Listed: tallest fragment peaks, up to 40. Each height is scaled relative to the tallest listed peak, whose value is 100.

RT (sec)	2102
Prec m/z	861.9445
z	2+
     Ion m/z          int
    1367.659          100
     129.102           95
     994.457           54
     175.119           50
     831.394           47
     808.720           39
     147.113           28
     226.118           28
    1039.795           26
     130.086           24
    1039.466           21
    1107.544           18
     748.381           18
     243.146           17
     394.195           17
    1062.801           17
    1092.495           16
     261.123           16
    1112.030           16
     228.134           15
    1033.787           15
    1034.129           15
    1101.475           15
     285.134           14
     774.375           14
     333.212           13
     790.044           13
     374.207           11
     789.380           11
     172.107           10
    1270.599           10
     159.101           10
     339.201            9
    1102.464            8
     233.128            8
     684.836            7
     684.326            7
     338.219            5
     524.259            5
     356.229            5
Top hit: LNKPYIYGPTSQGER, confident, 99%
Theoretical neutral mass: 1721.8737 Da
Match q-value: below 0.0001
Residues the ladder does not order: L1-N2, P9-E14
Fragment assignments:
  175.119 y1
  228.134 b2
  233.128 int PY-CO
  243.146 int NK
  261.123 int PY
  338.219 b3-H2O
  339.201 b3-NH3
  356.229 b3
  374.207 int PYI
  748.381 y13^2+
  774.375 y7
  831.394 y8
  994.457 y9
  1107.544 y10
  1270.599 y11
  1367.659 y12

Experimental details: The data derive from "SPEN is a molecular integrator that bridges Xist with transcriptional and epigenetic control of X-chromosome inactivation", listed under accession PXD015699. Sample: Mus musculus. Experimental condition: material: nuclear extract; extract: GFP-trap immunoprecipitate. Proteolytic enzyme: trypsin. MS2 spectra: HCD, acquired on Q Exactive HF-X.